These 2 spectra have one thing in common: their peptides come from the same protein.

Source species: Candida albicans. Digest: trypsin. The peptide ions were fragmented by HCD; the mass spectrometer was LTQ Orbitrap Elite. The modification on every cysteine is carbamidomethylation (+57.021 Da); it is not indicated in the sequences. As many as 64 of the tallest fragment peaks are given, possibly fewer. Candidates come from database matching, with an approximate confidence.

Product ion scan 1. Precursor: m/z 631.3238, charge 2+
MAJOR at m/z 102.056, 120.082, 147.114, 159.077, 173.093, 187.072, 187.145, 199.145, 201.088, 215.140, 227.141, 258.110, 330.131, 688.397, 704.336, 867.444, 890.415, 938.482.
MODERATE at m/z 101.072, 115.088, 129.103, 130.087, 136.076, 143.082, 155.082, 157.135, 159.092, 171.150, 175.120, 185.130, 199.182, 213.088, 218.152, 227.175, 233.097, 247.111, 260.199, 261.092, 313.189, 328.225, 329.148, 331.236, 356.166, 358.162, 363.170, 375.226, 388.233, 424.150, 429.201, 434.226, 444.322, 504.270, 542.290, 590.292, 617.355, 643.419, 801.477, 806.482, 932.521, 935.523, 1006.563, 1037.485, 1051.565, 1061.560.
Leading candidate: AEEMLALEDIK
Assignment confidence: firm
Fragment ions: immonium E (102.056), y1-H2O (129.103), y1-NH3 (130.087), y1 (147.114), a2 (173.093), b2 (201.088), y2 (260.199), b3 (330.131), internal LED (358.162), y3 (375.226), internal ALED (429.201), y4 (504.270), y5 (617.355), y6 (688.397), y7 (801.477), y8 (932.521), y9 (1061.560)

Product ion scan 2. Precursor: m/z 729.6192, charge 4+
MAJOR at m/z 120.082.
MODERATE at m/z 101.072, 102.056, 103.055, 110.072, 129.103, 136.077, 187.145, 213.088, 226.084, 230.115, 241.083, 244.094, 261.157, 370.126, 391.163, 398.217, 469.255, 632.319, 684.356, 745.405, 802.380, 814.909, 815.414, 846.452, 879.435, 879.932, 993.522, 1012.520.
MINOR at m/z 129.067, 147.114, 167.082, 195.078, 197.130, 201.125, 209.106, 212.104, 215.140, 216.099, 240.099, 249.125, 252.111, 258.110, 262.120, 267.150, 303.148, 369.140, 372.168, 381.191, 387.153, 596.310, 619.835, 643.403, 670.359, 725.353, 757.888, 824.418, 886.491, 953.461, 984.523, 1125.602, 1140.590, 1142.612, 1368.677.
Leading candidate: QEEIYRPLINEFNEFFTIYAHNK
Assignment confidence: firm
Fragment ions: a1 (101.072), immonium E (102.056), immonium H (110.072), immonium F (120.082), y1-H2O (129.103), immonium Y (136.077), y1 (147.114), internal TI-CO (187.145), internal TI-H2O (197.130), internal AH (209.106), internal TI (215.140), internal NE-CO (216.099), internal NE-H2O (226.084), a2 (230.115), b2-H2O (240.099), b2-NH3 (241.083), internal NE (244.094), internal FT (249.125), internal HN (252.111), b2 (258.110), y2 (261.157), internal FN (262.120), b3-H2O (369.140), b3-NH3 (370.126), internal YAH (372.168), y3-NH3 (381.191), b3 (387.153), internal NEF (391.163), y3 (398.217), y4 (469.255), b10-H2O++ (619.835), y5 (632.319), b11-H2O++ (684.356), y6 (745.405), b12-H2O++ (757.888), b6-NH3 (802.380), b13-H2O++ (814.909), b13-H2O++ M+1 (815.414), y7 (846.452), b14-H2O++ (879.435), b14-NH3++ (879.932), b15-NH3++ (953.461), y8 (993.522), b8-NH3 (1012.520), b9-NH3 (1125.602), y9 (1140.590), b11-NH3 (1368.677)

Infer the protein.
ATP synthase complex assembly protein (CAALFM_C102290CA, A0A1D8PCP8).

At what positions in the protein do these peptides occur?
AEEMLALEDIK (200-210), QEEIYRPLINEFNEFFTIYAHNK (239-261).

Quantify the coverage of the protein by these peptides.
The peptides include 34 of the 403 residues of the protein (8%).